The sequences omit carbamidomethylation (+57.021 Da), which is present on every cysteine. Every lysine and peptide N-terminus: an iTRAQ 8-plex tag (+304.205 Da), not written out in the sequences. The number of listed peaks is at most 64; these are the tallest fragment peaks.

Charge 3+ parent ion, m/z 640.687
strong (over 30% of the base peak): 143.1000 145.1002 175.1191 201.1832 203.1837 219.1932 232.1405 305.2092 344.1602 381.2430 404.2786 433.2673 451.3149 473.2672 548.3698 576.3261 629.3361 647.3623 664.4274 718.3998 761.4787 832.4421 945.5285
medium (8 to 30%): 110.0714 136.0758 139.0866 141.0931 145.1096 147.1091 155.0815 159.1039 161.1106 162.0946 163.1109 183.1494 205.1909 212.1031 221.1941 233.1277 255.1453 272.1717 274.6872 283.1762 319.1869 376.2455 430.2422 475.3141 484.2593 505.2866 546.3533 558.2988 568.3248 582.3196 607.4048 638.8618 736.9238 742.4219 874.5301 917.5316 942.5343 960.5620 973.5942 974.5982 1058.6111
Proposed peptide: AEAAAPYTVLAQSAPR (prob. 99%)
Modifications: only the fixed ones
Chemical formula: C78[13C]7H138N23[15N]O26
Calculated monoisotopic mass: 1919.0419 Da
Bond coverage: 12 of 15
Protein's organism: Homo sapiens
Residues whose order the peaks leave open: P6-Y7, T8-V9, S13-A14
Interpreted peaks:
ion	m/z
Imm-Y	136.0758
y1	175.1191
y2-NH3	255.1453
y2	272.1717
b1	376.2455
y4	430.2422
b2	505.2866
y5	558.2988
b3	576.3261
y6	629.3361
b4	647.3623
b5	718.3998
y7	742.4219
y9	942.5343
Apparently also in the isolation window: QIGDNLIVPGGVK [z=3] - y1 451.3149, b2 546.3533, y3 607.4048, y4 664.4274, y5 761.4787, b5 832.4421, b6 945.5285, b7 1058.6111

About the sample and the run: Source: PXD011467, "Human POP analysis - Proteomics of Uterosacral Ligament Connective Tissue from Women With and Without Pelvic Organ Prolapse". Sample organism: Homo sapiens. Experimental condition: material: uterosacral ligament connective tissue. The proteins were cleaved with trypsin. Mass spectrometer used: Q Exactive.